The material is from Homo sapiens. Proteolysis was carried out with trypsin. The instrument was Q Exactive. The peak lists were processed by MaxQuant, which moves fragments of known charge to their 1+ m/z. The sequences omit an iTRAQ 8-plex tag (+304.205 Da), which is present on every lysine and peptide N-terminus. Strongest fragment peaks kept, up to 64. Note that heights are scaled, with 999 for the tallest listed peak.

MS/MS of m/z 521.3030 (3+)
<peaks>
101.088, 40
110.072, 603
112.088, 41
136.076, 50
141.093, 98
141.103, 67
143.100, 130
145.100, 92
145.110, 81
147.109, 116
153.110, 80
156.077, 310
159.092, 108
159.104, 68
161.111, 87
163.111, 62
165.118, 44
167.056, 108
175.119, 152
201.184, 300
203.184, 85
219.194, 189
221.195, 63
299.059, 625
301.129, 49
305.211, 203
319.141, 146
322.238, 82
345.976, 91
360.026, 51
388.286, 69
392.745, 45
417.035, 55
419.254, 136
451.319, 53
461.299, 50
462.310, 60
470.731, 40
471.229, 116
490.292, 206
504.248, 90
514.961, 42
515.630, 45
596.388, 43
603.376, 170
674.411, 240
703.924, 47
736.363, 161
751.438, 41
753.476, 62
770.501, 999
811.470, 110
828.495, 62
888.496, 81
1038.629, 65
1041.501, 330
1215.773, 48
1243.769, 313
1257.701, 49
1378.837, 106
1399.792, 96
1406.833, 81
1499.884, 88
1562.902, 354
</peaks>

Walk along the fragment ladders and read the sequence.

For precursor m/z 521.3030 and charge 3+: neutral mass 1560.887 Da.

The y ladder begins at 19.018 (water plus a proton) and is read from the C-terminus:
y1 156.077: +137.059 = H
y2 319.141: +163.064 = Y
y3 751.438: +432.297 = K(+304.21)
y4 888.496: +137.058 = H
Interval from the last y ion to the full peptide (MH+): 673.40 = a gap (residues unknown)

b-ion series, N-terminus onward, starting at 1.007 (a proton):
b1 419.254: +418.247 = N with the terminal +304.21
b2 490.292: +71.038 = A
b3 603.376: +113.084 = L/I
b4 674.411: +71.035 = A
b5 811.470: +137.059 = H
b6 1243.769: +432.299 = K(+304.21)
b7 1406.833: +163.064 = Y
From the end of the b ladder to the whole peptide (MH+, less water): 137.05 = H

Peptide match NALAHKYH; calc. mass 1560.899 Da. The mass differences alone cannot distinguish L from I.

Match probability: 0.99
Ions assigned: immonium H (110.072), immonium Y (136.076), y1 (156.077), y2-H2O (301.129), cleaved tag (305.211), y2 (319.141), b1 (419.254), b2 (490.292), p-NH3+++ (515.630), b3 (603.376), b4 (674.411), b7++ (703.924), y3 (751.438), b5 (811.470), y4 (888.496), a6 (1215.773), b6 (1243.769), a7 (1378.837), b7 (1406.833)